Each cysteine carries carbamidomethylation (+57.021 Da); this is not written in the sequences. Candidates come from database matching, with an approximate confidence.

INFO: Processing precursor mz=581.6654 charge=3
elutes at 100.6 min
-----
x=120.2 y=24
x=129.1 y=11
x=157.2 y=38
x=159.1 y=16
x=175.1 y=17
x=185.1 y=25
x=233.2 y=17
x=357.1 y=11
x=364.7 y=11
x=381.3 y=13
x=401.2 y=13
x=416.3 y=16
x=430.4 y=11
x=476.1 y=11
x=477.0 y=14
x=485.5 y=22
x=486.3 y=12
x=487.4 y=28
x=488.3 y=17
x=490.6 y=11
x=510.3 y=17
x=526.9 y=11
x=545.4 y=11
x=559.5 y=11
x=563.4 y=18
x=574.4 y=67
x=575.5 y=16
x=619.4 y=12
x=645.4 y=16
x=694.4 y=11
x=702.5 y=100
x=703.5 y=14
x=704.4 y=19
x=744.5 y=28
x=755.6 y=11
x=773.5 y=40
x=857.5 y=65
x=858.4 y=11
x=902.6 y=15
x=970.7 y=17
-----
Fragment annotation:
157.2 → y1-H2O
175.1 → y1
233.2 → a2
416.3 → y3
477.0 → b9-H2O^2+
487.4 → y4 or b4
526.9 → y11-H2O^2+
574.4 → y5
575.5 → y5 13C
645.4 → y6
702.5 → y7
703.5 → y7 13C
744.5 → b7
773.5 → y8
857.5 → b8
858.4 → b8 13C
970.7 → b9
Match: YPLLADAILAGASAQLR (0.99)
Mods: none
Chemical formula: C79H131N21O23
Calculated monoisotopic mass: 1741.9727 Da
Matched intensity: 61%
Bond coverage: 8 of 16
Observed mass: 1741.974 Da
Order not fixed by the main ion series: Y1-A7, S13-A14, Q15-L16

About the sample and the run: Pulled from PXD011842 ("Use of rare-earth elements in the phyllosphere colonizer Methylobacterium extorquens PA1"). Biological source: Methylorubrum extorquens PA1. Sample details: strain: PA1; material: bacterial cells. For digestion, trypsin was used. Run on Orbitrap Fusion, fragmented with HCD. Fragment m/z values are accurate only to about 0.5.